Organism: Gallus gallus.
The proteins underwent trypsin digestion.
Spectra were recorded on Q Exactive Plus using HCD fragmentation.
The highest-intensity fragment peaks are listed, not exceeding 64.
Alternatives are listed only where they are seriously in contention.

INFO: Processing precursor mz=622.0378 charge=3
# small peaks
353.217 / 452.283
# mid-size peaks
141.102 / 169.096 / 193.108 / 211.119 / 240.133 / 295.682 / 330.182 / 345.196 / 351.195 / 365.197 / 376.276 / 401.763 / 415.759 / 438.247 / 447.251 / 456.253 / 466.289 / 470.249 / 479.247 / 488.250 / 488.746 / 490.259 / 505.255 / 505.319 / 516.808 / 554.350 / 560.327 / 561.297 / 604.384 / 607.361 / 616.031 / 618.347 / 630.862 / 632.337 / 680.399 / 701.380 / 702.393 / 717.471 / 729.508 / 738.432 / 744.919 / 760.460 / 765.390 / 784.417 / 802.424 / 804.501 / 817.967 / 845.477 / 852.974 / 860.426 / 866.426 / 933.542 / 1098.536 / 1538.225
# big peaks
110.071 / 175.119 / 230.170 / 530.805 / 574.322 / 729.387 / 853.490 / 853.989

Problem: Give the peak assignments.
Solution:
y1+ +K(+229.16) 376.276
y2+ +E 505.319
y3+ +V 604.384
y4+ +L 717.471
y5+ +S 804.501
y6+ +E 933.542
y9++ +K(+229.16)QT 760.460
b1+ +(+229.16)-D 345.196
b3++ +K(+229.16)Q 415.759
b4++ +T 466.289
b5++ +E 530.805
b6++ +S 574.322
b7++ +L 630.862
b8++ +V 680.399
b9++ +E 744.919
precursor-H2O+++ 616.031
tag ion 230.170

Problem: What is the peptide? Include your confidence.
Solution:
1. (+229.16)-DK(+229.16)QTESLVEK(+229.16) - confident, 99%
Likely interfering peptide: (+229.16)-M(+15.99)QIM(+15.99)THMPAAISDR [z=3] - y1+ 175.119, y4+ 490.259, y5+ 561.297, b3+ 618.347, y6+ 632.337, y7+ 729.387, y8+ 860.426, b5+ 866.426, y10+ 1098.536